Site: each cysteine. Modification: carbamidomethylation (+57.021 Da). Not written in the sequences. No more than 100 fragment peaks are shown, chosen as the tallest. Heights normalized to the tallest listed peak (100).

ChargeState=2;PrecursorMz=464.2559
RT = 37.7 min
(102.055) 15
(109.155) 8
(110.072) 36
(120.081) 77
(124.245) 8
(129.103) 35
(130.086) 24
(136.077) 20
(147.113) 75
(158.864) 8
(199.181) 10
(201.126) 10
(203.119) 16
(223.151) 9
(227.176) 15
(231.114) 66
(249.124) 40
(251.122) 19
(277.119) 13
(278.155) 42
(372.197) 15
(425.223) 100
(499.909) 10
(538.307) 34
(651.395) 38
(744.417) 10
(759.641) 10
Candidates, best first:
1) EFLIFMK: very strong, 99%
Mods: none
Mass error: +4.0 ppm
Matched intensity: 70%
Cleavages seen: 5 of 6
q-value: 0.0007
Measured neutral mass: 926.497 Da
Residues the ladder does not order: E1-F2
Interpreted peaks:
ion	m/z
y1	147.113
y2	278.155
y3	425.223
y4	538.307
y5	651.395
b2	277.119
y1-H2O	129.103
y1-NH3	130.086
b3-H2O	372.197
a1	102.055
a2	249.124
internal LI-CO	199.181
internal LI	227.176
imm F	120.081

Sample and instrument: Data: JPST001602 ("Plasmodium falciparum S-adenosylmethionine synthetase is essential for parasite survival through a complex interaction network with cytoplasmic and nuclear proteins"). Conditions of this sample: organism: Plasmodium falciparum; strain: NF54; extract: streptavidin pull-down of biotinylated proteins; method: nanoLC-MS/MS Orbitrap Exploris 480 DDA positive mode. enzyme=trypsin. MS2 fragmentation method: HCD.